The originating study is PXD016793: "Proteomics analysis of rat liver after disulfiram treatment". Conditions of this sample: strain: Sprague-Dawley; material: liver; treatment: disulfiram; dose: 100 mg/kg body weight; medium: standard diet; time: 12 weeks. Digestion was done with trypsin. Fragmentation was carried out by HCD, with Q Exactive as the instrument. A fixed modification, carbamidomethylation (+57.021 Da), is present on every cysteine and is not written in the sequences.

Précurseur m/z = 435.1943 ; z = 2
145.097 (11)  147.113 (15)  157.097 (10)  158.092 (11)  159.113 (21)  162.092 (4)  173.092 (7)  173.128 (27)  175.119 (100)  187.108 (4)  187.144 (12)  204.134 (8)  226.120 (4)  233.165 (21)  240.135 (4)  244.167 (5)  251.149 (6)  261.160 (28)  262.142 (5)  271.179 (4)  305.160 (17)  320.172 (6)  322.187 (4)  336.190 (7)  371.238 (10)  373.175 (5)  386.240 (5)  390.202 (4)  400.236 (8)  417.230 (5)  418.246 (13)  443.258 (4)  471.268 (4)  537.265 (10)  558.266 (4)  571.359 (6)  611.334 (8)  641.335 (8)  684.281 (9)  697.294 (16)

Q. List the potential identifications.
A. ATCFQDK (very high)

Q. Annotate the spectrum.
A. 145.097 -> a2, 147.113 -> y1, 173.092 -> b2, 262.142 -> y2, 373.175 -> y3-NH3, 390.202 -> y3, 537.265 -> y4, 697.294 -> y5

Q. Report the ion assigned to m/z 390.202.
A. m/z: 390.202 | Ion: y3 | Description: the last 3 residues (QDK), charge 1+

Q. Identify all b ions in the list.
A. b2.

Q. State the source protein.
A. Afamin, isoform CRA_c (Afm, A6KKF6), residues 199 to 205.